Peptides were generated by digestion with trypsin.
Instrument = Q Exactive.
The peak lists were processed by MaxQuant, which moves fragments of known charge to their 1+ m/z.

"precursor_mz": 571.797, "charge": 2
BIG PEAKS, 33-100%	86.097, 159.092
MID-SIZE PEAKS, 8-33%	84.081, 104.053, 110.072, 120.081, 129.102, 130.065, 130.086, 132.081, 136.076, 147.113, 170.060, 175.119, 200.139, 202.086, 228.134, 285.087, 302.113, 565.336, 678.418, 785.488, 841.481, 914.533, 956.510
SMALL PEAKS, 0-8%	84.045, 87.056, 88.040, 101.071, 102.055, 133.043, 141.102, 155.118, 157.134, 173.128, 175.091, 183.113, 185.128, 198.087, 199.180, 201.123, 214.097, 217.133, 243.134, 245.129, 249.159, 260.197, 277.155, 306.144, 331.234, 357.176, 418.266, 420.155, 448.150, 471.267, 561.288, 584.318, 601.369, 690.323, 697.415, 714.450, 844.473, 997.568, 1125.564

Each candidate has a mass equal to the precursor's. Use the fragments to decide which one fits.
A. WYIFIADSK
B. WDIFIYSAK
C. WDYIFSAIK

C (WDYIFSAIK). The matched b and y ions number 2 for A, 4 for B and 9 for C.

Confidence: 99%
Matched peaks:
84.08,immonium K-17
86.10,immonium L/I
88.04,immonium D
120.08,immonium F
129.10,y1-18
130.09,y1-17
136.08,immonium Y
147.11,y1
157.13,int(AI-28)
159.09,immonium W
185.13,int(AI)
201.12,y4-17^2+
249.16,int(YI-28)
260.20,y2
277.16,int(YI)
302.11,b2
306.14,int(FSA)
331.23,y3
418.27,y4
565.34,y5
678.42,y6
841.48,y7
956.51,y8